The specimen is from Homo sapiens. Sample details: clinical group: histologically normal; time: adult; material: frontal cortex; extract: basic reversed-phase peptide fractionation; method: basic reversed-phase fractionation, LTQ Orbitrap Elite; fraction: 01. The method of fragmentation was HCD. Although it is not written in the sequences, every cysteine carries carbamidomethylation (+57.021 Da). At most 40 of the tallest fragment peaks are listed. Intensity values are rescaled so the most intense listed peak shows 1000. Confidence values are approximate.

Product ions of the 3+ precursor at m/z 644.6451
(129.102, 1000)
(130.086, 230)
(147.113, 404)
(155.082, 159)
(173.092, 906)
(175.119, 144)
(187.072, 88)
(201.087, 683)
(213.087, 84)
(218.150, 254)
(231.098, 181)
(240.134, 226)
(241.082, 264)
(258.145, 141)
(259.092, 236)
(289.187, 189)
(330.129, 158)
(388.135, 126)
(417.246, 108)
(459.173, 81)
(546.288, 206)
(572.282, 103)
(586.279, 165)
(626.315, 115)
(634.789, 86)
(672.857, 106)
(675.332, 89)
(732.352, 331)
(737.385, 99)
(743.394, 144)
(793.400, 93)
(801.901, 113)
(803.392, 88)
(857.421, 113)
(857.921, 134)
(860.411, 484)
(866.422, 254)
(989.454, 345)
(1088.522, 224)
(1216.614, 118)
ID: AEEEEKKVEGAGEEQAAK
Confidence: 99%
Modified residues: none; Monoisotopic mass: 1930.9120 Da; Precursor mass error: +0.8 ppm; Intensity explained: 88%; Bond coverage: 16 of 17; Protein match: Neurofilament light polypeptide (NEFL, P07196); Location: 523-540; Organism: Homo sapiens; Measured neutral mass: 1930.913 Da
Annotation: y1 at 147.113; y2 at 218.150; y3 at 289.187; y4 at 417.246; y5 at 546.288; y6 at 675.332; y7 at 732.352; y8 at 803.392; y9 at 860.411; y10 at 989.454; y11 at 1088.522; y12 at 1216.614; y13^2 at 672.857; y14^2 at 737.385; y15^2 at 801.901; y16^2 at 866.422; b2 at 201.087; b3 at 330.129; b4 at 459.173; y1-H2O at 129.102; y1-NH3 at 130.086; y16-H2O^2 at 857.421; a2 at 173.092; int(EG) at 187.072; int(EE-CO) at 231.098; int(EK-H2O) at 240.134; int(EE-H2O) at 241.082; int(EK) at 258.145; int(EE) at 259.092; int(EEE) at 388.135; y16-H2O^2 iso1 at 857.921